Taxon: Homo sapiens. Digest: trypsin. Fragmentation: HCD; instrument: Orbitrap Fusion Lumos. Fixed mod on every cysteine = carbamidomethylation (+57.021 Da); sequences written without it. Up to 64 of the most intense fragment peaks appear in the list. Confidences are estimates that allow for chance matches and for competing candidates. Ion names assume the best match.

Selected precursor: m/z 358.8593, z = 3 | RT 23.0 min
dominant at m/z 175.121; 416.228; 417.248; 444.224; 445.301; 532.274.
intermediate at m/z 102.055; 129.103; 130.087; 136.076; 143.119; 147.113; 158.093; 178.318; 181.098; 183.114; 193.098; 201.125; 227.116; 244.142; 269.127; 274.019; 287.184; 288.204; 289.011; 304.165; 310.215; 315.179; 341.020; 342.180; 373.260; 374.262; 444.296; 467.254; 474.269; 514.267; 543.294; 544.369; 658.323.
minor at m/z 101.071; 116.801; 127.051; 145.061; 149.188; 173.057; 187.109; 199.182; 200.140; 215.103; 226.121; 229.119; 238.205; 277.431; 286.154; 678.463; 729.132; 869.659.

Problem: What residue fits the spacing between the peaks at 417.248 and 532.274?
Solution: Delta = 115.026; match: aspartate (D) (residue mass 115.027).

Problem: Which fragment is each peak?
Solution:
175.121: y1
304.165: y2
417.248: y3
532.274: y4
244.142: b2
315.179: b3
158.093: b3++
444.224: b4
543.294: b5
658.323: b6
286.154: y2-H2O
514.267: y4-H2O
227.116: b2-NH3
287.184: a3
416.228: a4
187.109: internal VD-CO
201.125: internal EV-CO
215.103: internal VD
229.119: internal EV
102.055: immonium E

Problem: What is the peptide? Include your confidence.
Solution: SRAEVDLER
Estimated probability: 99%
Competing matches: none

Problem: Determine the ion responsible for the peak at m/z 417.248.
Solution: m/z: 417.248 | Ion: y3 | Description: the last 3 residues (LER), charge 1+

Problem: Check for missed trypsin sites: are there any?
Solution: n = 1; after R2.

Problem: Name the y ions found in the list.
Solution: y1, y2, y3 and y4.

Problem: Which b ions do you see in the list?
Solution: b2, b3, b4, b5 and b6.